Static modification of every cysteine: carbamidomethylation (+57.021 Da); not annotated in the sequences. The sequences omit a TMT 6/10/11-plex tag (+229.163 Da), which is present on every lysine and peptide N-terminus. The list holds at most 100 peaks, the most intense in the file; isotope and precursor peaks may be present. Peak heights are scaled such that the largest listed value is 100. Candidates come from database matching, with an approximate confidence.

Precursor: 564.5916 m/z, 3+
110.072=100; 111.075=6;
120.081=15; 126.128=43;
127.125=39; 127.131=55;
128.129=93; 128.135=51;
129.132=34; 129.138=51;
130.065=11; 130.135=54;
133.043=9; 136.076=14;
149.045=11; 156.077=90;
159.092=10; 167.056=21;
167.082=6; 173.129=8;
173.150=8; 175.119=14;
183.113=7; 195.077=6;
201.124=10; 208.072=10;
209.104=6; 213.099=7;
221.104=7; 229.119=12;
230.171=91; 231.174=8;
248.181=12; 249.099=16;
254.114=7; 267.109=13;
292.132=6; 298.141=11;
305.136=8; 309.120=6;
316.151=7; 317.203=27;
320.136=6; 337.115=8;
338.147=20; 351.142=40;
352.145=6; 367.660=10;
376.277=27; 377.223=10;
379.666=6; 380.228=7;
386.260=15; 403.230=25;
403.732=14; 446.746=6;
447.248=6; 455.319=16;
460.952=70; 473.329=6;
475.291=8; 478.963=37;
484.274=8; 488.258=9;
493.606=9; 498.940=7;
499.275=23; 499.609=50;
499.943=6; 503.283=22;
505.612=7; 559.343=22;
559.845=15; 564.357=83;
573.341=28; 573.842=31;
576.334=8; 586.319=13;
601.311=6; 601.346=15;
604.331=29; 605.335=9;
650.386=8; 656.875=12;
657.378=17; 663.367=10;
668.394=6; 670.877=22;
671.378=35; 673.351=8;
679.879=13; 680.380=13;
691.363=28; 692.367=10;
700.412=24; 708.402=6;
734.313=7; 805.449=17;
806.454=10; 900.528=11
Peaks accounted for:
Imm-H	110.072
Imm-H isotope	111.075
tag reporter	126.128
tag reporter	127.125
tag reporter	127.131
tag reporter	128.129
tag reporter	128.135
tag reporter	129.132
tag reporter	129.138
tag reporter	130.135
y1	156.077
Imm-W	159.092
y2	213.099
cleaved tag	230.171
cleaved tag isotope	231.174
b1	317.203
a2	475.291
b2	503.283
b6++	573.341
b6++ isotope	573.842
a3	576.334
b3-H2O	586.319
b3	604.331
b3 isotope	605.335
a4	663.367
b4-H2O	673.351
b4	691.363
b4 isotope	692.367
Leading candidate: SWTSPKS(ph)S(ph)GH
Confidence: 90%
Not ruled out: SWTS(ph)PKSS(ph)GH (confidence 5%)
The site of the modification is ambiguous.
Molecular formula: C62[13C]8H110N16[15N]2O26P2
Precursor mass error: +0.4 ppm
Share of listed intensity explained: 48%
Organism: Mus musculus
Observed mass: 1690.753 Da
Stretches of unproven order: P5-K6

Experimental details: Derived from Mus musculus.